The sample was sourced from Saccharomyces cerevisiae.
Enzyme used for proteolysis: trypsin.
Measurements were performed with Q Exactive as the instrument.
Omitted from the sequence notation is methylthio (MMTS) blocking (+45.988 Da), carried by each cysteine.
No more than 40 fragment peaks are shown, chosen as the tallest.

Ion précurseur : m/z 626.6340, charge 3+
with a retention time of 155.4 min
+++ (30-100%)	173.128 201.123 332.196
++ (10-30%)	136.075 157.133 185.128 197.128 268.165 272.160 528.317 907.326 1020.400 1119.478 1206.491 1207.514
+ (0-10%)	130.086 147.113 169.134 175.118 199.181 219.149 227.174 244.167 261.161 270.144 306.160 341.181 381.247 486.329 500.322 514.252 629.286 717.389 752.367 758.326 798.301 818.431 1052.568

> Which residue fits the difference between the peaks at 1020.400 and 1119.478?
Measured gap 99.078 versus residue mass 99.068: a match to valine (V).

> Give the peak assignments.
y1 +R (175.12), y2 +M (306.16), y4 +AH (514.25), y5 +D (629.29), y6 +E (758.33), y7 +C (907.33), y8 +L (1020.40), y9 +V (1119.48), y10 +S (1206.49), b2 +SI (201.12), b3 +A (272.16), a2 (173.13), a3 (244.17), int. IA-CO (157.13), int. IA (185.13)

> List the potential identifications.
SIALSSISVLCEDAHMR (confidence 0.99)

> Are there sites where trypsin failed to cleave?
Missed cleavages: none.

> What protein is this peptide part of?
Synchronized import protein 1 (SYO1, Q07395), residues 53 to 69.